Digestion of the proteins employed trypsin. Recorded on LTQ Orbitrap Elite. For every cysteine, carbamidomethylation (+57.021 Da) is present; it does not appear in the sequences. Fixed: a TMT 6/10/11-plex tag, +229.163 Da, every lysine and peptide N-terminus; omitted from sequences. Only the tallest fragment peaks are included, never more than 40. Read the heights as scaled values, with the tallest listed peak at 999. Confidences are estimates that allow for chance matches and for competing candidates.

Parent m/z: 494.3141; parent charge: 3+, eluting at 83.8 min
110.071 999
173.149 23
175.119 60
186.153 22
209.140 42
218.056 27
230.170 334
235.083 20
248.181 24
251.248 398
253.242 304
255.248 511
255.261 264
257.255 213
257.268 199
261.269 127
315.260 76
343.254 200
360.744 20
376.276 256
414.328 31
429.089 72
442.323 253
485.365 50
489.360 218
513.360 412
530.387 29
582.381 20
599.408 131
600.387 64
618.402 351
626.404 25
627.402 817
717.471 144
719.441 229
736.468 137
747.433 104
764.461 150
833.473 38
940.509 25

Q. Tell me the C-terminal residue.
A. K, that is, lysine.

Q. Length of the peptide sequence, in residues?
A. 9 residues long.

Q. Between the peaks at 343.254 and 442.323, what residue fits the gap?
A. For a gap of 99.069, the match is valine (V), with residue mass 99.068.

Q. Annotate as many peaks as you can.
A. 110.07 (immonium H) | 627.40 (b4) | 513.36 (b3) | 618.40 (y3) | 230.17 (whole tag) | 376.28 (y1) | 442.32 (b2) | 489.36 (y2) | 343.25 (b1) | 764.46 (b5) | 717.47 (y4) | 736.47 (a5) | 599.41 (a4) | 747.43 (b5-NH3) | 315.26 (a1) | 600.39 (y3-H2O) | 485.37 (a3) | 414.33 (a2)

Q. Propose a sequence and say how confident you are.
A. LVANHVELK [high, 99%]

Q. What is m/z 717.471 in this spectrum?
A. At m/z 717.471: y4, corresponding to the last 4 residues (VELK), charge 1+.